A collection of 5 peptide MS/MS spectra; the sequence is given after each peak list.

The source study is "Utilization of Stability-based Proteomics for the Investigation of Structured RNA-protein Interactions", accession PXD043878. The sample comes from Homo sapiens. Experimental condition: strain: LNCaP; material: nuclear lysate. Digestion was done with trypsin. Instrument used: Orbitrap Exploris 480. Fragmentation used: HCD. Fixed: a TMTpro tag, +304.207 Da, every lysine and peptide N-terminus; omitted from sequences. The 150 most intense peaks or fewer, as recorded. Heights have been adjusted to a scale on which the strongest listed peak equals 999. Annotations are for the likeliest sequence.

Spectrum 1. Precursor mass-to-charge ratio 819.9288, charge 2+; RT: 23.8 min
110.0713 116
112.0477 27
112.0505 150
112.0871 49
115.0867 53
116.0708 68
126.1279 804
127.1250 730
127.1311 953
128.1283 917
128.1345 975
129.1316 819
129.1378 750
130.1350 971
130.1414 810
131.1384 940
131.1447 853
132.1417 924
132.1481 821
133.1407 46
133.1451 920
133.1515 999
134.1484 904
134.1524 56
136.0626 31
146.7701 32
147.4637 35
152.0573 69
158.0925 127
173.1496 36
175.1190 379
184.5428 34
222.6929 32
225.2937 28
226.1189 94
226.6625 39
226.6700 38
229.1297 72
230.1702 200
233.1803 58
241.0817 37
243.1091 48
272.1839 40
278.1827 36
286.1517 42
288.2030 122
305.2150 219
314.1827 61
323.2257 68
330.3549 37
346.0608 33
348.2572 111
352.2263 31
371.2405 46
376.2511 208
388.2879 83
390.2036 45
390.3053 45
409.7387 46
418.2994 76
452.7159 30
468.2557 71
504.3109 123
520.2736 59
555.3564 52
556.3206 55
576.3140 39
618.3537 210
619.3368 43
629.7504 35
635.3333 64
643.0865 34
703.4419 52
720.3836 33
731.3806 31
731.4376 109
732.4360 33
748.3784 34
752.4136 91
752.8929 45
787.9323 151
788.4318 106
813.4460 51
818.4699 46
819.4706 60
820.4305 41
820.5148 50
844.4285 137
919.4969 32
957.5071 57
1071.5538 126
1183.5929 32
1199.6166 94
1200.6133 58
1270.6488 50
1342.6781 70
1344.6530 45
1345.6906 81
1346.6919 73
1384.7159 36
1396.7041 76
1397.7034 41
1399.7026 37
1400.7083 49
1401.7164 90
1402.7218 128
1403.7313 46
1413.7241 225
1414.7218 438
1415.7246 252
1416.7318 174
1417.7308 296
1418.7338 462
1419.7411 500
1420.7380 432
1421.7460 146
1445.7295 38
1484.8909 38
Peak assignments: tag reporter (133.15), tag reporter (128.13), tag reporter (130.14), tag reporter (127.13), tag reporter (131.14), tag reporter (132.14), tag reporter (133.15), tag reporter (128.13), tag reporter (134.15), tag reporter (131.14), tag reporter (132.15), tag reporter (129.13), tag reporter (130.14), tag reporter (126.13), tag reporter (129.14), tag reporter (127.13), y1 (175.12), intact tag (305.22), b3 (618.35), b1 (376.25), precursor-CH4SO^2+ (787.93), y8-CH4SO (844.43), y1-NH3 (158.09), y10-CH4SO (1071.55), b2 (504.31), y2 (288.20), a1 (348.26), b4 (731.44), precursor-CH4SO^2+ M+1 (788.43), y11-CH4SO (1199.62), y11-CH4SO M+1 (1200.61), y9-CH4SO (957.51), tag reporter (134.15), y5-CH4SO (556.32), a4 (703.44), immonium R-NH3 (112.09), y3-CH4SO (371.24), tag reporter (133.14), b4 M+1 (732.44)
Likeliest peptide: AQNISSNANM[Oxidation]LR
Assignment confidence: 99%
Could also be: none in contention
Mass error: -3.0 ppm

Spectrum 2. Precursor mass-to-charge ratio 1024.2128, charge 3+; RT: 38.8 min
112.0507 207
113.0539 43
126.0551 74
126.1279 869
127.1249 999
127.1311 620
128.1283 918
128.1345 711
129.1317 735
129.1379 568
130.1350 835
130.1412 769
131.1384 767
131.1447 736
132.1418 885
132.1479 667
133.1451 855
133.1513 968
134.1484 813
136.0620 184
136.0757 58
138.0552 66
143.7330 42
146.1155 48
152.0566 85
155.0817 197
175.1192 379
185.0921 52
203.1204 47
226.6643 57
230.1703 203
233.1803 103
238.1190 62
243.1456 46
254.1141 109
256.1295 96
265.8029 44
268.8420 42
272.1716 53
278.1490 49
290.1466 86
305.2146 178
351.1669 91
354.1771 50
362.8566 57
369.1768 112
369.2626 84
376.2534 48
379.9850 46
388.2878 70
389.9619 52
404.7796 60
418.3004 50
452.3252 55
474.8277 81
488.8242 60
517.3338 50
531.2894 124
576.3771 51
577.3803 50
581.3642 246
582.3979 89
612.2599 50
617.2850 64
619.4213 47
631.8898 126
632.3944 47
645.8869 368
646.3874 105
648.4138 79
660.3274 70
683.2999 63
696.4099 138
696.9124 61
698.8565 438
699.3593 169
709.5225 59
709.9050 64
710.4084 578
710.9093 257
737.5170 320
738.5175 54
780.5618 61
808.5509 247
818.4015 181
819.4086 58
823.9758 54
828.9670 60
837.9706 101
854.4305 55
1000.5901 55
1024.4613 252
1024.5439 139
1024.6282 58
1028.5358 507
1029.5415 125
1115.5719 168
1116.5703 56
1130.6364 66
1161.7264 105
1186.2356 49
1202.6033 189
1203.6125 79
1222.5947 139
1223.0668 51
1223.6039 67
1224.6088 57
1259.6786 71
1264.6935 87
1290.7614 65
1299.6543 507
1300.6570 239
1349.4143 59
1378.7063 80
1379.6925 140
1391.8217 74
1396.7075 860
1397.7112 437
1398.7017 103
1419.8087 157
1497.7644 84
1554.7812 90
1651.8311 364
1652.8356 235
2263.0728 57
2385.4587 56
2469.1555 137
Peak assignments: tag reporter (127.12), tag reporter (133.15), tag reporter (128.13), tag reporter (132.14), tag reporter (126.13), y13 (1396.71), tag reporter (133.15), tag reporter (130.14), tag reporter (134.15), tag reporter (130.14), tag reporter (131.14), tag reporter (131.14), tag reporter (129.13), tag reporter (128.13), tag reporter (132.15), tag reporter (127.13), b8^2+ (710.41), tag reporter (129.14), y9 (1028.54), y12 (1299.65), y13^2+ (698.86), y13 M+1 (1397.71), y1 (175.12), b7^2+ (645.89), y16 (1651.83), b1 (737.52), b8^2+ M+1 (710.91), b2 (808.55), b6^2+ (581.36), y12 M+1 (1300.66), y16 M+1 (1652.84), PG internal (155.08), y11 (1202.60), y7 (818.40), intact tag (305.21), y13^2+ M+1 (699.36), y10 (1115.57), b8 (1419.81), y13-NH3 (1379.69), y9 M+1 (1029.54), y4 (531.29), PPSS internal (369.18), b6 (1161.73), b7^2+ M+1 (646.39), b11^2+ (837.97), PGT internal (256.13), y15 (1554.78), y2 (290.15), y14 (1497.76), b1^2+ (369.26), y13-H2O (1378.71), y11 M+1 (1203.61), a8 (1391.82), y5 (660.33), b7 (1290.76), PGT-H2O internal (238.12), a2 (780.56), b11-H2O^2+ (828.97), b2^2+ (404.78), b4^2+ (488.82), a1 (709.52), y7 M+1 (819.41), y22 (2263.07), y10 M+1 (1116.57), b1 M+1 (738.52), PS internal (185.09), PAGQ internal (354.18), b5^2+ (517.33), PAGQEE internal (612.26)
Likeliest peptide: KAPAGQEEPGTPPSSPLSAEQLDR
Assignment confidence: 99%
Could also be: none in contention
Mass error: -2.0 ppm

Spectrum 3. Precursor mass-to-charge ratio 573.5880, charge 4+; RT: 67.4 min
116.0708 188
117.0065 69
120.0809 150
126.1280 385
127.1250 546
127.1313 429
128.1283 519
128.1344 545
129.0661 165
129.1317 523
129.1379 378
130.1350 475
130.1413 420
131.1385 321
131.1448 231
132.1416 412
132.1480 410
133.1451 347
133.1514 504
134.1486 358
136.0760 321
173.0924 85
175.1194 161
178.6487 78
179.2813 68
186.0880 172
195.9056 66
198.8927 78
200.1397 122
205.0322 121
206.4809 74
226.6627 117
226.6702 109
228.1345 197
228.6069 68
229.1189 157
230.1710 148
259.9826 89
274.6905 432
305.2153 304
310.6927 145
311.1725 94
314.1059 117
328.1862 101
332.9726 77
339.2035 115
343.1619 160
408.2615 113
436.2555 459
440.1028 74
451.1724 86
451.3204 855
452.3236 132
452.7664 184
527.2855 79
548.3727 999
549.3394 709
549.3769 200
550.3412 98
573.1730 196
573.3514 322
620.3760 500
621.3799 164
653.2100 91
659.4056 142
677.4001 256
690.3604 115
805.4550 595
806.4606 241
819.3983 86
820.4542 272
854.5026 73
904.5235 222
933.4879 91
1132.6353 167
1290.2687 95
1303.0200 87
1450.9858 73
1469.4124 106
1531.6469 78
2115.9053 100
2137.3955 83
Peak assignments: y2 (548.37), y1 (451.32), b2 (549.34), b5 (805.46), tag reporter (127.13), tag reporter (128.13), tag reporter (129.13), tag reporter (128.13), tag reporter (133.15), b3 (620.38), tag reporter (130.14), b1 (436.26), y2^2+ (274.69), tag reporter (127.13), tag reporter (130.14), tag reporter (132.14), tag reporter (132.15), tag reporter (126.13), tag reporter (129.14), tag reporter (134.15), tag reporter (133.15), tag reporter (131.14), intact tag (305.22), b4 (677.40), b5 M+1 (806.46), tag reporter (131.14), b6 (904.52), y2 M+1 (549.38), QV internal (228.13), GQ internal (186.09), b8 (1132.64), AG internal (129.07), b3 M+1 (621.38), DIN internal (343.16), LD internal (229.12), y3-H2O (659.41), y1 M+1 (452.32), QV-CO internal (200.14), a1 (408.26), VLD internal (328.19), b2 M+1 (550.34)
Likeliest peptide: MIAGQVLDINLAAEPK
Assignment confidence: 99%
Could also be: none in contention
Mass error: +0.6 ppm

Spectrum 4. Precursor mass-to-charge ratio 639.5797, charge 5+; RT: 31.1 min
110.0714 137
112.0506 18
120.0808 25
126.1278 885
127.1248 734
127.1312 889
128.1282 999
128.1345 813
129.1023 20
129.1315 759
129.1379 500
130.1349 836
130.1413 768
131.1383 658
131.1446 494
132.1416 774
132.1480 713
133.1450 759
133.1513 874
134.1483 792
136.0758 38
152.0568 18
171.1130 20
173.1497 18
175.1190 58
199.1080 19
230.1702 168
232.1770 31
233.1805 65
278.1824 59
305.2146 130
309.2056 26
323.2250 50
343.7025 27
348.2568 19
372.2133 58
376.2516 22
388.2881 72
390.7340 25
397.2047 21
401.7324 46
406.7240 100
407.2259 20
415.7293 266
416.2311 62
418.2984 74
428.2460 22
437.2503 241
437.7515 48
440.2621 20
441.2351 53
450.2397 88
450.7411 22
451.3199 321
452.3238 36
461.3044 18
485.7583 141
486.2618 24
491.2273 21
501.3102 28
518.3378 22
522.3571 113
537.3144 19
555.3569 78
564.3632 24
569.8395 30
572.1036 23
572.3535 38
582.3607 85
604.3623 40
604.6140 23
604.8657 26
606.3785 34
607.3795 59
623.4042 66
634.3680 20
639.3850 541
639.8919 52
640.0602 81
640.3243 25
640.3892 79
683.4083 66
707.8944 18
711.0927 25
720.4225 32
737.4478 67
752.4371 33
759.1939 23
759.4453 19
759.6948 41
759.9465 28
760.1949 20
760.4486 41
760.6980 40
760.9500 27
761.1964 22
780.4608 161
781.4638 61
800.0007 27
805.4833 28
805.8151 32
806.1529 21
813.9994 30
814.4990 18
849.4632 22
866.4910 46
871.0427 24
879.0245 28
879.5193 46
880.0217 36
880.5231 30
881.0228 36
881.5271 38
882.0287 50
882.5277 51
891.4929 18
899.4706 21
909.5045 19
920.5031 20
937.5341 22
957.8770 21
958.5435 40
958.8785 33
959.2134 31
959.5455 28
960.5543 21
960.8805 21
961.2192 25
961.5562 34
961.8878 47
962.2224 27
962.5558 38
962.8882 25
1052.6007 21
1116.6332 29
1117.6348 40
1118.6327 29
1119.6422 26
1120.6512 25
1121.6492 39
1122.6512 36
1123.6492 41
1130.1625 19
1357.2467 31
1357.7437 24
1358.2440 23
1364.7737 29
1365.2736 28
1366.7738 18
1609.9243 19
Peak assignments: tag reporter (128.13), tag reporter (127.13), tag reporter (126.13), tag reporter (133.15), tag reporter (130.13), tag reporter (128.13), tag reporter (134.15), tag reporter (132.14), tag reporter (130.14), tag reporter (129.13), tag reporter (133.15), tag reporter (127.12), tag reporter (132.15), tag reporter (131.14), tag reporter (129.14), tag reporter (131.14), y1 (451.32), y4 (780.46), intact tag (305.21), y2 (582.36), y3 (683.41), y4 M+1 (781.46), y1 M+1 (452.32), b15^3+ M+1 (805.82), b11^2+ (814.00), b2-NH3 (501.31), b15^3+ (805.48), y4^2+ (390.73), b5-NH3^2+ (564.36), b2 (518.34), b15^3+ M+2 (806.15), y12^2+ (920.50), y5 (909.50), b11^2+ M+1 (814.50), y5-H2O (891.49)
Likeliest peptide: GRPPKPLGGGTPKEEPTMK
Assignment confidence: 90%
Could also be: none in contention
Mass error: -5.6 ppm

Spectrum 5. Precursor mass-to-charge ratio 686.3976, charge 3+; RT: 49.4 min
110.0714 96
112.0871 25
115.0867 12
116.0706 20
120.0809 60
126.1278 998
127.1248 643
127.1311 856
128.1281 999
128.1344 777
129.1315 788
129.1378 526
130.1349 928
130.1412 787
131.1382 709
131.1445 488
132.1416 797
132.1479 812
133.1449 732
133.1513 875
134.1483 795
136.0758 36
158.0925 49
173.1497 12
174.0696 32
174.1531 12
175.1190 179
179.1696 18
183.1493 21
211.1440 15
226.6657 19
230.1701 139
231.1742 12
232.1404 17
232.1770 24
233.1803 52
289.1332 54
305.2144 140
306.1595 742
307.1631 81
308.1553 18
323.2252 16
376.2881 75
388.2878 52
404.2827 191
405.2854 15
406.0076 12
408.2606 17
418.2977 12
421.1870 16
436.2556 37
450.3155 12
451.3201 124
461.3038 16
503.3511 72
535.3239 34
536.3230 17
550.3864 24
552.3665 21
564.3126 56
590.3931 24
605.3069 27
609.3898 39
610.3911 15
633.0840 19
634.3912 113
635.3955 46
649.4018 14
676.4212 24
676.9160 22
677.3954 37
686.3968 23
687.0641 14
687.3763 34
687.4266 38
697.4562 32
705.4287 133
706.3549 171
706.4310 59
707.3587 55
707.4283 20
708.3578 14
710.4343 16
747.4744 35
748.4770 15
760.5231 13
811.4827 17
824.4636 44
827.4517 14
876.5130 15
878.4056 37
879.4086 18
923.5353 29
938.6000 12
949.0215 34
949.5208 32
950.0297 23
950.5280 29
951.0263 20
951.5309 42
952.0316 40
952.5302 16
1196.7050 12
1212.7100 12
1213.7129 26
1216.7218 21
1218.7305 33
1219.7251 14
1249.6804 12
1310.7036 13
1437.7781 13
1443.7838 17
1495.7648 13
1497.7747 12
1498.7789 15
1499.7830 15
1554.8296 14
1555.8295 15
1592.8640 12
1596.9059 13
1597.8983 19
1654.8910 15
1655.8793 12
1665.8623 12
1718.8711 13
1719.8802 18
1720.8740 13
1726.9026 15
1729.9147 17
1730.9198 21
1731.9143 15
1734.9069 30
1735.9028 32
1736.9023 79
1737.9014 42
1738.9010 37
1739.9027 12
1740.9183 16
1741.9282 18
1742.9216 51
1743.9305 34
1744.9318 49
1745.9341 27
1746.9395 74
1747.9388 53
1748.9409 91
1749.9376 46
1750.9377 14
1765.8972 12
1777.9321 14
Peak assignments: tag reporter (128.13), tag reporter (126.13), tag reporter (130.13), tag reporter (133.15), tag reporter (127.13), tag reporter (132.15), tag reporter (132.14), tag reporter (134.15), tag reporter (129.13), tag reporter (130.14), tag reporter (128.13), y2 (306.16), tag reporter (133.14), tag reporter (131.14), tag reporter (127.12), tag reporter (129.14), tag reporter (131.14), b1 (404.28), y1 (175.12), y6 (706.35), intact tag (305.21), b3 (634.39), y2 M+1 (307.16), a1 (376.29), b2 (503.35), y6 M+1 (707.36), y2-NH3 (289.13), y1-NH3 (158.09), b3 M+1 (635.40), y8 (878.41), b4 (747.47), y5 (605.31), immonium R-NH3 (112.09), b5^2+ (590.39), b7^2+ (676.42), precursor^3+ (686.40), y8 M+1 (879.41), y3 (421.19), y11 M+1 (1555.83), b1 M+1 (405.29), b11^2+ (876.51), b4 M+1 (748.48), y11 (1554.83), y6 M+2 (708.36), y12^2+ (827.45), y9 (1310.70)
Likeliest peptide: VVMLKGDTALDMR
Assignment confidence: 99%
Could also be: none in contention
Mass error: +1.9 ppm